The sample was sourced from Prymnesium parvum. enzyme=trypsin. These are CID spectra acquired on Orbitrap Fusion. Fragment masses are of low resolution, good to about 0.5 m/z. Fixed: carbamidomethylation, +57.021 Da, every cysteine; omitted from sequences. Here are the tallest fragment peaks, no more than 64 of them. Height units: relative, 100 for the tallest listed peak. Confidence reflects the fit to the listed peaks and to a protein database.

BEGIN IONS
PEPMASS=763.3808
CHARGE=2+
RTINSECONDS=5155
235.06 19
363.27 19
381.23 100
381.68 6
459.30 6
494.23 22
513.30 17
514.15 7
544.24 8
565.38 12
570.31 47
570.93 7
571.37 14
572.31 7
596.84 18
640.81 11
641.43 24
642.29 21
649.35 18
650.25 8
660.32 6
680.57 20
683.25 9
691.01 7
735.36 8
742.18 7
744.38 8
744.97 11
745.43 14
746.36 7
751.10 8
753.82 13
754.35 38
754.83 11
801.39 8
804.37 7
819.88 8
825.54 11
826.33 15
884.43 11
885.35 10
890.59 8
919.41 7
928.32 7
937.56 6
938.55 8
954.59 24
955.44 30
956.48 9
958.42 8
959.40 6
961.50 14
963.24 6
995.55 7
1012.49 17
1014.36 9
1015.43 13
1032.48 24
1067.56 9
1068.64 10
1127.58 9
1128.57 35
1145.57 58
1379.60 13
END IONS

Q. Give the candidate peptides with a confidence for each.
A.
* DIDDLQNFAIPHK | 99%

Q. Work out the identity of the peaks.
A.
y3: 381.23
y4: 494.23
y5: 565.38
y7: 826.33
y8: 954.59
y9: 1067.56
y11++: 649.35
b4: 459.30
b8: 961.50
b9: 1032.48
b10: 1145.57
b12: 1379.60
y3-H2O: 363.27
y8-NH3: 937.56
b6-NH3: 683.25
b9-H2O: 1014.36
b9-NH3: 1015.43
b10-H2O: 1127.58
b10-NH3: 1128.57
a5: 544.24
parent-H2O++: 754.35

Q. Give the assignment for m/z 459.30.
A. m/z 459.30 = b4; the first 4 residues (DIDD), charge 1+.

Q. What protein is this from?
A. Pyruvate kinase (AB1Y20_000413, A0AB34K904), residues 208 to 220.

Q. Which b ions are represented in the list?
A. b4, b8, b9, b10 and b12.

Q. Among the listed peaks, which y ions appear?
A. y3, y4, y5, y7, y8, y9 and y11.